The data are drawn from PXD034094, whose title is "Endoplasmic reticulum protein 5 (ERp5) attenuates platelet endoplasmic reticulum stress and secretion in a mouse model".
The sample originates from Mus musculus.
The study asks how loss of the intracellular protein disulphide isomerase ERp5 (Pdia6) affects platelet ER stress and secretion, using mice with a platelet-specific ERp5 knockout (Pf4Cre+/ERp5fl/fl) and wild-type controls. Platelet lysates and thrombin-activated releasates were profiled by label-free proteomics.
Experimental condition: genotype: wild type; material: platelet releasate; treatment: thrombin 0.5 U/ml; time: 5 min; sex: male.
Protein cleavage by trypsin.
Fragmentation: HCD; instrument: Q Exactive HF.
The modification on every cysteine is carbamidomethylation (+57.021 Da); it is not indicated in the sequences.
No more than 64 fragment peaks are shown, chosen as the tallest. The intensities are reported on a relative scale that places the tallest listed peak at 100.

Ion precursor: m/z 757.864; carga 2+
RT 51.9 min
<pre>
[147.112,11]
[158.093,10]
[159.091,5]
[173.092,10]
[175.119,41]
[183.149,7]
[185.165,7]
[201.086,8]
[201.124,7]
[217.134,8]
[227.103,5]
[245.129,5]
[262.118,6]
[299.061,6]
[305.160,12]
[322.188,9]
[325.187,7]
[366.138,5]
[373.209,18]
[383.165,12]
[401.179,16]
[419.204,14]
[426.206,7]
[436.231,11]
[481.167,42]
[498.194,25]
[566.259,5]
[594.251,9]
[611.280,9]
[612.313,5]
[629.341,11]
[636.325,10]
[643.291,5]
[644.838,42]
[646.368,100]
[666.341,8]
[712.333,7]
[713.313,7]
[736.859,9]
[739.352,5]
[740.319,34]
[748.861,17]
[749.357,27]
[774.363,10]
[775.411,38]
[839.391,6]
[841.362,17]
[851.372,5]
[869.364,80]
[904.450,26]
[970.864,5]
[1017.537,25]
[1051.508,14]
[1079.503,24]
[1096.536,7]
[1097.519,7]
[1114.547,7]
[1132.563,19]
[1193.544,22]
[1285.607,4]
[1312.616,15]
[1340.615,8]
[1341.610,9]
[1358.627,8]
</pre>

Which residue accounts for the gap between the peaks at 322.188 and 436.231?
Gap 114.043: asparagine (N), residue mass 114.043.

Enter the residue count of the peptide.
Residue count: 12.

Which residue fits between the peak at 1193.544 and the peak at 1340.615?
The observed gap, 147.071, agrees with the residue mass of phenylalanine (F), 147.068.

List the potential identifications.
[Gln->pyro-Glu]-QDRDLEEPINFR
Estimated probability: 0.99

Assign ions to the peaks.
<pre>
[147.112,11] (?)
[158.093,10] (y1-NH3)
[159.091,5] (?)
[173.092,10] (?)
[175.119,41] (y1)
[183.149,7] (?)
[185.165,7] (?)
[201.086,8] (?)
[201.124,7] (?)
[217.134,8] (?)
[227.103,5] (internal EP)
[245.129,5] (?)
[262.118,6] (internal NF)
[299.061,6] (?)
[305.160,12] (y2-NH3)
[322.188,9] (y2)
[325.187,7] (internal PIN)
[366.138,5] (b3-NH3)
[373.209,18] (?)
[383.165,12] (b3)
[401.179,16] (?)
[419.204,14] (y3-NH3)
[426.206,7] (?)
[436.231,11] (y3)
[481.167,42] (b4-NH3)
[498.194,25] (b4)
[566.259,5] (?)
[594.251,9] (b5-NH3)
[611.280,9] (b5)
[612.313,5] (?)
[629.341,11] (y5-NH3)
[636.325,10] (y10-NH3(2+))
[643.291,5] (?)
[644.838,42] (y10(2+))
[646.368,100] (y5)
[666.341,8] (?)
[712.333,7] (?)
[713.313,7] (?)
[736.859,9] (?)
[739.352,5] (?)
[740.319,34] (b6)
[748.861,17] (parent-H2O(2+))
[749.357,27] (parent-NH3(2+))
[774.363,10] (?)
[775.411,38] (y6)
[839.391,6] (?)
[841.362,17] (?)
[851.372,5] (?)
[869.364,80] (b7)
[904.450,26] (y7)
[970.864,5] (?)
[1017.537,25] (y8)
[1051.508,14] (a9)
[1079.503,24] (b9)
[1096.536,7] (?)
[1097.519,7] (?)
[1114.547,7] (y9-H2O)
[1132.563,19] (y9)
[1193.544,22] (b10)
[1285.607,4] (?)
[1312.616,15] (a11)
[1340.615,8] (b11)
[1341.610,9] (b11 M+1)
[1358.627,8] (?)
</pre>